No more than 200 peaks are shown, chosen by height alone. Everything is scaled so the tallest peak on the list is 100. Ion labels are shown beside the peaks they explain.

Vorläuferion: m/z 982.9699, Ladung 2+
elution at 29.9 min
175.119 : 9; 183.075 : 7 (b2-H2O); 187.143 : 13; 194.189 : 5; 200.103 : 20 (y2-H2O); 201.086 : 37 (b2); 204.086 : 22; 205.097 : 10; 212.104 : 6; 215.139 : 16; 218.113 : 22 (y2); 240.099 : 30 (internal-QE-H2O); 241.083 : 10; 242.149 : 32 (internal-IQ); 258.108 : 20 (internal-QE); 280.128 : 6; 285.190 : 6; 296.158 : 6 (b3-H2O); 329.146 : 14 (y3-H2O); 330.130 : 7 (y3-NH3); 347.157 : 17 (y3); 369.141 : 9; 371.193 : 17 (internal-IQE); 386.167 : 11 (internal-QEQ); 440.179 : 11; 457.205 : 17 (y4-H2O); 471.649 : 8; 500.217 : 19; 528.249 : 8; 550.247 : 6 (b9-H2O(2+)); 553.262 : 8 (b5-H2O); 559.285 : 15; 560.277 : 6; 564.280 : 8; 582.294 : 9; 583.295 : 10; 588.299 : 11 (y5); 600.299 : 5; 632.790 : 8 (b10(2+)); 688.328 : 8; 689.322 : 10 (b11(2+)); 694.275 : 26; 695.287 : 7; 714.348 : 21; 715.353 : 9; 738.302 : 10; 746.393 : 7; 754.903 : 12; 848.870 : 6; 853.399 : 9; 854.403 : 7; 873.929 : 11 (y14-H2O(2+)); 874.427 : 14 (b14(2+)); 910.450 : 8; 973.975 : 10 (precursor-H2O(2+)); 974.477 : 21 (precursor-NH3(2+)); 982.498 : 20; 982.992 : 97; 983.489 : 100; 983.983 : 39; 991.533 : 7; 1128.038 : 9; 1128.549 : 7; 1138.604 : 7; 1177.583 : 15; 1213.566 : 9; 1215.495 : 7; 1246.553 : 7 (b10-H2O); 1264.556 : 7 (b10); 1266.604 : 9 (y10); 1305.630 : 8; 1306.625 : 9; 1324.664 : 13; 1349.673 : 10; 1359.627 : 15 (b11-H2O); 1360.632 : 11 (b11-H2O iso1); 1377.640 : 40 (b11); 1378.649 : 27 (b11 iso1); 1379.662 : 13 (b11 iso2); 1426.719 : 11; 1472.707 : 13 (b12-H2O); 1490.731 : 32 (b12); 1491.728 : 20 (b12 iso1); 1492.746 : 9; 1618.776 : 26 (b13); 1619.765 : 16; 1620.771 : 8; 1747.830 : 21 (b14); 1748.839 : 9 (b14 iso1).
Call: EAIQEQM[Oxidation]DRFILQEQA (very likely)
Mods: oxidation on M7; Monoisotopic mass: 1963.9309 Da; Precursor mass error: -2.9 ppm; Bonds covered: 7 of 15

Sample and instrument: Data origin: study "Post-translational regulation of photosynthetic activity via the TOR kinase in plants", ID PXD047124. Organism of origin: Nicotiana benthamiana. Sample details: material: leaf. Enzyme used for proteolysis: trypsin. Which instrument and fragmentation? Q Exactive and HCD.